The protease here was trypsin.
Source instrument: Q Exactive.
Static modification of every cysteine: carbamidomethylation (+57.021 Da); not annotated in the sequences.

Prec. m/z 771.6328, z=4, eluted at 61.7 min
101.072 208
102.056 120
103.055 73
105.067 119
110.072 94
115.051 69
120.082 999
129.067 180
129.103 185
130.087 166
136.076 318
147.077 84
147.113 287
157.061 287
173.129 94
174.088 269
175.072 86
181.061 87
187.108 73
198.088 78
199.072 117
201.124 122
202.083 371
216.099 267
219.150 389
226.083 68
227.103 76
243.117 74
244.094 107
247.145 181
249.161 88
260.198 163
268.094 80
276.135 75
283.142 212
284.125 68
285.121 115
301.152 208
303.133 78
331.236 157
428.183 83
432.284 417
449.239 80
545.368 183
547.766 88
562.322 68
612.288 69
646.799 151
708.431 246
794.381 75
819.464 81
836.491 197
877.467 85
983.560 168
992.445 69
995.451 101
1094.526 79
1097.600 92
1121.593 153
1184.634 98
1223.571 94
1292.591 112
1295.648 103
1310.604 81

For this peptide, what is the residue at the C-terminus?
Lysine, written K.

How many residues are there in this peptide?
28 residues.

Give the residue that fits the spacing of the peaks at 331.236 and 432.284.
The separation is 101.048, consistent with threonine (T) at residue mass 101.048.

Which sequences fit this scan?
NSVNELSHNVESISQSSSSNFQYITALK (99%)

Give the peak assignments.
immonium Q at 101.072; immonium E at 102.056; immonium H at 110.072; immonium F at 120.082; y1-H2O at 129.103; y1-NH3 at 130.087; immonium Y at 136.076; int SS-CO at 147.077; y1 at 147.113; int SS-H2O at 157.061; int LS-CO at 173.129; a2 at 174.088; int SS at 175.072; int SV at 187.108; int SQ-H2O at 198.088; int LS at 201.124; b2 at 202.083; int SQ at 216.099; int NE-H2O at 226.083; int NE at 244.094; y2 at 260.198; int FQ at 276.135; b3-H2O at 283.142; b3-NH3 at 284.125; int SQS-H2O at 285.121; b3 at 301.152; int SQS at 303.133; y3 at 331.236; y4 at 432.284; int YITA at 449.239; y5 at 545.368; b10(2+) at 547.766; b11(2+) at 612.288; b12-H2O(2+) at 646.799; y6 at 708.431; y7-NH3 at 819.464; y7 at 836.491; y8 at 983.560; b9 at 995.451; b10 at 1094.526; y9 at 1097.600; y10 at 1184.634; b11 at 1223.571; b12-H2O at 1292.591; b12 at 1310.604